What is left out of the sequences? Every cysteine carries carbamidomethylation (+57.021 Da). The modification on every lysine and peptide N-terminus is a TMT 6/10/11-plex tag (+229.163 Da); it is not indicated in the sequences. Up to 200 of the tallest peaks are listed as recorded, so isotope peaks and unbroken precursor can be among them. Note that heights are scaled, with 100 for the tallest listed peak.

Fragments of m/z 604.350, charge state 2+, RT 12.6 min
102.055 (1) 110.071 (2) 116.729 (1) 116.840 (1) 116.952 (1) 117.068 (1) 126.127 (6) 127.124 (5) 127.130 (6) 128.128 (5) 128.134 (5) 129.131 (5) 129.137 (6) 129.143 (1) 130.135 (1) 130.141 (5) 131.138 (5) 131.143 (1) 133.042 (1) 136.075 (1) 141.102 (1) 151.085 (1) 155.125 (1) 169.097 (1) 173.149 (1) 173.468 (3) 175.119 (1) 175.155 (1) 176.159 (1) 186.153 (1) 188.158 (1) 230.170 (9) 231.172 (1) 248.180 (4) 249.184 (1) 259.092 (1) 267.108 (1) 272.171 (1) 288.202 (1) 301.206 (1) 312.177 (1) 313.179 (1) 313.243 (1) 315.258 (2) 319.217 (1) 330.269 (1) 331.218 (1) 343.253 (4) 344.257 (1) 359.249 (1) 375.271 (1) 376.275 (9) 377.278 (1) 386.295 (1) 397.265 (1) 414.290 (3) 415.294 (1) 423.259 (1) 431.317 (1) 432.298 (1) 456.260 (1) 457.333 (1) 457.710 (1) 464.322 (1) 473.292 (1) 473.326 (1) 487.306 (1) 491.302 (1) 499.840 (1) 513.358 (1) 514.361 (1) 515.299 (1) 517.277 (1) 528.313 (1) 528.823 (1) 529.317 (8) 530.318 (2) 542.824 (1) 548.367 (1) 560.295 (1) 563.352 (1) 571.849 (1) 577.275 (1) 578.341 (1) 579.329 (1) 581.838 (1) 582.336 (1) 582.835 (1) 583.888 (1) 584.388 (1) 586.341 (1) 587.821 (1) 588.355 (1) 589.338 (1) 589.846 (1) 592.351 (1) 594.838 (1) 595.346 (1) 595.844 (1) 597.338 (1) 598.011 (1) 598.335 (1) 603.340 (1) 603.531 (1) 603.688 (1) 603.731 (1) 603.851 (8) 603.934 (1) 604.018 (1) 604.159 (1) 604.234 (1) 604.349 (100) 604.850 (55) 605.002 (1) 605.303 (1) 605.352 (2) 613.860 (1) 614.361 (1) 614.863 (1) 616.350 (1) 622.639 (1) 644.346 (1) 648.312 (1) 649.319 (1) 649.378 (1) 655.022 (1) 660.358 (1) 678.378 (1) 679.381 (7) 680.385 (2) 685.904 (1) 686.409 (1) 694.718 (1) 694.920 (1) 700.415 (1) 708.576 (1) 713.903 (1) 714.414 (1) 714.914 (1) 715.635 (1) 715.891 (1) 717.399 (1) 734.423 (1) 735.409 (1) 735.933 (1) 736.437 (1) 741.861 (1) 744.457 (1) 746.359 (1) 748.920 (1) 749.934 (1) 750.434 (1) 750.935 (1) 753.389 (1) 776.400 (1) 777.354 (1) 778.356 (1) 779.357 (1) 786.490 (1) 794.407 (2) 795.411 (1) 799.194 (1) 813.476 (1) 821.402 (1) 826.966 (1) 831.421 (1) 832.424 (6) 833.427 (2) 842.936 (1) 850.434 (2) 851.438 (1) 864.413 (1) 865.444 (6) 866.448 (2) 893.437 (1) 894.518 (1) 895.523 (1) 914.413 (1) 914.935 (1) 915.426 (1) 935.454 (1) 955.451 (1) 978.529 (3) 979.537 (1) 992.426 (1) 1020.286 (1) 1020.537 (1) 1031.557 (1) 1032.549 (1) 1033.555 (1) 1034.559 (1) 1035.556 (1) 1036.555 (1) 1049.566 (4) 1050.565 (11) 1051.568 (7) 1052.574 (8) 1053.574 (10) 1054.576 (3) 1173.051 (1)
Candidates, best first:
1. LADSTDK (confidence 99%)
Chemical formula: C46[13C]8H92N10[15N]2O18; Intensity explained: 70%; Backbone bonds with an ion: 6 of 6; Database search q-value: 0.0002; From protein: Vacuolar protein sorting-associated protein 1 (CTHT_0061810, G0SFF0); Organism: Chaetomium thermophilum; Order taken from the database: none
Assignments: 126.127 [reporter] | 127.124 [reporter] | 127.130 [reporter] | 128.128 [reporter] | 128.134 [reporter] | 129.131 [reporter] | 129.137 [reporter] | 129.143 [reporter] | 130.135 [reporter] | 130.141 [reporter] | 131.138 [reporter] | 131.143 [reporter] | 230.170 [cleaved tag] | 231.172 [cleaved tag isotope] | 315.258 [a1] | 343.253 [b1] | 344.257 [b1 isotope] | 359.249 [y1-NH3] | 376.275 [y1] | 377.278 [y1 isotope] | 386.295 [a2] | 414.290 [b2] | 415.294 [b2 isotope] | 473.292 [y2-H2O] | 491.302 [y2] | 529.317 [b3] | 530.318 [b3 isotope] | 588.355 [a4] | 592.351 [y3] | 595.346 [parent-H2O++] | 595.844 [parent-H2O++ isotope] | 598.335 [b4-H2O] | 604.349 [parent++] | 604.850 [parent++ isotope] | 605.352 [parent++ 2nd isotope] | 616.350 [b4] | 679.381 [y4] | 680.385 [y4 isotope] | 717.399 [b5] | 776.400 [y5-H2O] | 794.407 [y5] | 795.411 [y5 isotope] | 832.424 [b6] | 833.427 [b6 isotope] | 865.444 [y6] | 866.448 [y6 isotope]

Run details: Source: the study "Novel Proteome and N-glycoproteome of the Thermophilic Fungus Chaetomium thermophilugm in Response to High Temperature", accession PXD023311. Organism: Thermochaetoides thermophila. Sample details: strain: CGMCC 3.17990; material: mycelium; medium: CCM medium; time: 3 days growth; temperature: 30, 50 and 55 °C mixed in one TMT set; fraction: 9. Cleaved with trypsin. Acquisition: HCD on Q Exactive Plus.